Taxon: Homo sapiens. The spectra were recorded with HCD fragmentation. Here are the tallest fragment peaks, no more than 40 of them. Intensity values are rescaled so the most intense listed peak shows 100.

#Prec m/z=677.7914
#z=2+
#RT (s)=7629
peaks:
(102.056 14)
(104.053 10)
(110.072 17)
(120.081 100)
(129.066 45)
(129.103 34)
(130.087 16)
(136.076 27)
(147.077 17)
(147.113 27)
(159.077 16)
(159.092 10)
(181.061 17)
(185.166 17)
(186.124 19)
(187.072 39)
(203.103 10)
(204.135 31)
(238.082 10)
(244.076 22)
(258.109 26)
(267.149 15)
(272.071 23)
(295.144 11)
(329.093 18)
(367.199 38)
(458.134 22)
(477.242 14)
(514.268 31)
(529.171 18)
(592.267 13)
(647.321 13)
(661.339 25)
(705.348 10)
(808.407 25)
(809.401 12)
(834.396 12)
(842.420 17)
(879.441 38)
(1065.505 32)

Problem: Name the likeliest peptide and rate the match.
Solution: EC[Carbamidomethyl]GEAFFFYGK
Est. probability: 99%

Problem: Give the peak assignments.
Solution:
102.056	a1
120.081	Imm-F
129.103	y1-H2O
130.087	y1-NH3
136.076	Imm-Y
147.113	y1
159.077	int. GE-CO
186.124	y2-H2O
187.072	int. GE
204.135	y2
258.109	int. GEA
267.149	int. FF-CO
272.071	b2-H2O
295.144	int. FF
329.093	b3-H2O
367.199	y3
458.134	b4-H2O
514.268	y4
529.171	b5-H2O
661.339	y5
808.407	y6
879.441	y7
1065.505	y9

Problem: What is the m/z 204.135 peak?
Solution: The m/z 204.135 peak is y2, meaning the last 2 residues (GK), charge 1+.

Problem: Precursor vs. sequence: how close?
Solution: The error is -1.3 ppm, given a calculated m/z of 677.7923.

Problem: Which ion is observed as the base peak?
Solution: Ion Imm-F is the peak at m/z 120.081: the immonium ion of phenylalanine.